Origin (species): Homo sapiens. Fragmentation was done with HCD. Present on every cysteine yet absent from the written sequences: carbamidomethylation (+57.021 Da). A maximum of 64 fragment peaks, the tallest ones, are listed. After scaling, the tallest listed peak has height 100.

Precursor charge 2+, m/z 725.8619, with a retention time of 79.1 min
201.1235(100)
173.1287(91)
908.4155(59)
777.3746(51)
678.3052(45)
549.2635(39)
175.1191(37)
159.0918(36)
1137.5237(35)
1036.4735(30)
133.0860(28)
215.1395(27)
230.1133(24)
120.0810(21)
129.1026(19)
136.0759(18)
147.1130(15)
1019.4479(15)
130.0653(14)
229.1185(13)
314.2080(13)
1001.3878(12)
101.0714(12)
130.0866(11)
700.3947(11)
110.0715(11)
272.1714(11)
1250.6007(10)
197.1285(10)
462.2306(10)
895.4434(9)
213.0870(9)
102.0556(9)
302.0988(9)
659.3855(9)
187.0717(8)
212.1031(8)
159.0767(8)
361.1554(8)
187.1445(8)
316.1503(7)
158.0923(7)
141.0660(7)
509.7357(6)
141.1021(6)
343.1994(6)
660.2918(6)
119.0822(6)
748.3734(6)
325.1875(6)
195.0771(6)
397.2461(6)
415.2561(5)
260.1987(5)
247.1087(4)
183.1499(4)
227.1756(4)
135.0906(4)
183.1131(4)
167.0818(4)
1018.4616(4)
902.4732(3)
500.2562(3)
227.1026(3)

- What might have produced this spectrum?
  * SLLTQMVESGTER: high, 99%

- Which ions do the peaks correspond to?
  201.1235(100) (b2)
173.1287(91) (a2)
908.4155(59) (y8)
777.3746(51) (y7)
678.3052(45) (y6)
549.2635(39) (y5)
175.1191(37) (y1)
159.0918(36) (n/a)
1137.5237(35) (y10)
1036.4735(30) (y9)
133.0860(28) (n/a)
215.1395(27) (internal LT)
230.1133(24) (internal TQ)
120.0810(21) (n/a)
129.1026(19) (n/a)
136.0759(18) (n/a)
147.1130(15) (n/a)
1019.4479(15) (y9-NH3)
130.0653(14) (n/a)
229.1185(13) (internal VE)
314.2080(13) (b3)
1001.3878(12) (n/a)
101.0714(12) (Imm-Q)
130.0866(11) (n/a)
700.3947(11) (n/a)
110.0715(11) (n/a)
272.1714(11) (n/a)
1250.6007(10) (y11)
197.1285(10) (internal LT-H2O)
462.2306(10) (y4)
895.4434(9) (n/a)
213.0870(9) (n/a)
102.0556(9) (Imm-E)
302.0988(9) (n/a)
659.3855(9) (n/a)
187.0717(8) (n/a)
212.1031(8) (internal TQ-H2O)
159.0767(8) (internal GT)
361.1554(8) (internal TQM)
187.1445(8) (internal LT-CO)
316.1503(7) (internal VES)
158.0923(7) (y1-NH3)
141.0660(7) (internal GT-H2O)
509.7357(6) (y9-H2O++)
141.1021(6) (n/a)
343.1994(6) (internal LTQ)
660.2918(6) (y6-H2O)
119.0822(6) (n/a)
748.3734(6) (n/a)
325.1875(6) (internal LTQ-H2O)
195.0771(6) (n/a)
397.2461(6) (b4-H2O)
415.2561(5) (b4)
260.1987(5) (n/a)
247.1087(4) (n/a)
183.1499(4) (n/a)
227.1756(4) (internal LL)
135.0906(4) (n/a)
183.1131(4) (b2-H2O)
167.0818(4) (n/a)
1018.4616(4) (y9-H2O)
902.4732(3) (b8)
500.2562(3) (n/a)
227.1026(3) (n/a)

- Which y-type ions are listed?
  y1, y4, y5, y6, y7, y8, y9, y10 and y11.

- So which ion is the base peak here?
  The signal at m/z 201.1235 corresponds to b2, namely the first 2 residues (SL), charge 1+.

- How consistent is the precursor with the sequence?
  Calculated m/z: 725.8639; error: -2.8 ppm.